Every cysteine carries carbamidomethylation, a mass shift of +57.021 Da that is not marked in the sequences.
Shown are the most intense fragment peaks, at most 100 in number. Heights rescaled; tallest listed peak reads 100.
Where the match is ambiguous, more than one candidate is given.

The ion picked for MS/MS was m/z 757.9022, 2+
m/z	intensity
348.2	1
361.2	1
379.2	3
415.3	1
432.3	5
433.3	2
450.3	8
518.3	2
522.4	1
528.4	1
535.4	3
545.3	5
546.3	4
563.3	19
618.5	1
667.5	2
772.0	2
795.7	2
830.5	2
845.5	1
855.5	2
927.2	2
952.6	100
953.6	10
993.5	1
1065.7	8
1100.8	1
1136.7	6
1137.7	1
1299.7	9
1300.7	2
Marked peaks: y4 (522.4), y8 (952.6), y9 (1065.7), y10 (1136.7), y11 (1299.7), b3 (379.2), b4 (450.3), b5 (563.3), b8 (830.5), b9 (993.5), b3-18 (361.2), b4-18 (432.3), b5-18 (545.3), a5 (535.4), y8 13C (953.6), y10 13C (1137.7), y11 13C (1300.7)
Match: SQYAIPGLYLFDK
Est. probability: 0.99
Other candidates: none close
Mods: none; Intensity explained: 89%; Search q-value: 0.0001; Taxon: Bdellovibrio bacteriovorus; Measured neutral mass: 1513.790 Da

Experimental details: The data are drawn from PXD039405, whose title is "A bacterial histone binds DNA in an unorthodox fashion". The sample: organism: Bdellovibrio bacteriovorus; material: cells; extract: sucrose gradient top fraction (soluble cytosolic proteins); method: LTQ Orbitrap Velos, CID, 120 min stepped gradient. Protein cleavage by trypsin. Fragmentation was done with CID. Expect fragment mass errors of up to 0.5 m/z.